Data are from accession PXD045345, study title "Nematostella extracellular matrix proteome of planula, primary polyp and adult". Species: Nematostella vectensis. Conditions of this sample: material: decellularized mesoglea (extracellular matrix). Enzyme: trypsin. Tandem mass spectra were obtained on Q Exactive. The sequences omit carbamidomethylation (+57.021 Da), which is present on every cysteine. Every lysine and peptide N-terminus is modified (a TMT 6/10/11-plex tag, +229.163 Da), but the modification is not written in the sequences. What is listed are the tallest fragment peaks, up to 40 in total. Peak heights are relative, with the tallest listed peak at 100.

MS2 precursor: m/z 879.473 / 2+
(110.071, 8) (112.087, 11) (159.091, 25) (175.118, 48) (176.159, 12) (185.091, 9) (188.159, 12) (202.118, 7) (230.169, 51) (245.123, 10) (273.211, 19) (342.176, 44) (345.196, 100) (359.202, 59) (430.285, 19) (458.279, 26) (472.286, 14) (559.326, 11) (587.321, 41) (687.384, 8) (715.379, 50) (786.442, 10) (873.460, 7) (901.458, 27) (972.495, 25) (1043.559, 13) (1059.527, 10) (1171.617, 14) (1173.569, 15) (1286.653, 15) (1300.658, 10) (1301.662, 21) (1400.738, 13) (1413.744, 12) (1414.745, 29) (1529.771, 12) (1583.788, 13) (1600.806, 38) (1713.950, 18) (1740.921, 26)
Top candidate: DIEQWASNLLPSR
Reliability: 0.99
PTMs: only the fixed ones
Chemical formula: C75[13C]4H125N20[15N]O24
Share of listed intensity explained: 75%
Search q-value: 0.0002
Source protein: 40S ribosomal protein S15a (NEMVEDRAFT_v1g159589, A7RJV0)
Residues: 85-97
Species: Nematostella vectensis
Precursor neutral mass: 1756.931 Da
Stretches of unproven order: P11-S12
Fragment matches:
  112.087 imm R-NH3
  159.091 imm W
  175.118 y1
  185.091 int(PS)
  230.169 intact tag
  245.123 y2-NH3
  342.176 y3-NH3
  345.196 b1
  359.202 y3
  430.285 a2
  458.279 b2
  472.286 y4
  559.326 a3
  587.321 b3
  687.384 a4
  715.379 b4
  786.442 y7
  873.460 a5
  901.458 b5
  972.495 b6
  1043.559 y9
  1059.527 b7
  1171.617 y10
  1173.569 b8
  1286.653 b9
  1300.658 y11
  1413.744 y12